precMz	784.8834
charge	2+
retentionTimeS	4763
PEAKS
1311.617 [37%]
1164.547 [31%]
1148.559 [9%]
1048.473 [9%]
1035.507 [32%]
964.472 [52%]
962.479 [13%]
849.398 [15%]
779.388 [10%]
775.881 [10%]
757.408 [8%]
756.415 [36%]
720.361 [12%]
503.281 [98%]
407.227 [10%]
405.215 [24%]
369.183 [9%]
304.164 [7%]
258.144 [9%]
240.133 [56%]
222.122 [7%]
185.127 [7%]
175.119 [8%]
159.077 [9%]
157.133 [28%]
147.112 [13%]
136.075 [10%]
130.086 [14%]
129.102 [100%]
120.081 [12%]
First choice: EKFEAGQFEPSTAK
How sure: confident
Competing matches: none in contention
Mass error: +0.3 ppm
Intensity explained: 75%
Backbone bonds with an ion: 8 of 13
Taxon: Macaca mulatta
Order taken from the database: G6-Q7, F8-E9, P10-A13
Ion assignments:
mz,ion
120.081,F immonium
129.102,y1-H2O+
130.086,y1-NH3+
147.112,y1+
240.133,b2-H2O+
258.144,b2+
405.215,b3+
503.281,y5+
720.361,y13++
775.881,precursor-H2O++
779.388,y7+
964.472,y9+
1035.507,y10+
1048.473,b9-H2O+
1164.547,y11+
1311.617,y12+

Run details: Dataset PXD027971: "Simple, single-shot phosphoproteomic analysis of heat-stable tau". Species listed for the study: Macaca mulatta and Rattus norvegicus. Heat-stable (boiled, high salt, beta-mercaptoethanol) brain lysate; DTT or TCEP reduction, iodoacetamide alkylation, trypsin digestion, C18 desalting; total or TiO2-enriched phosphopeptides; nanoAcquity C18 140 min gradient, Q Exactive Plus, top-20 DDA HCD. Protease for the digest: trypsin.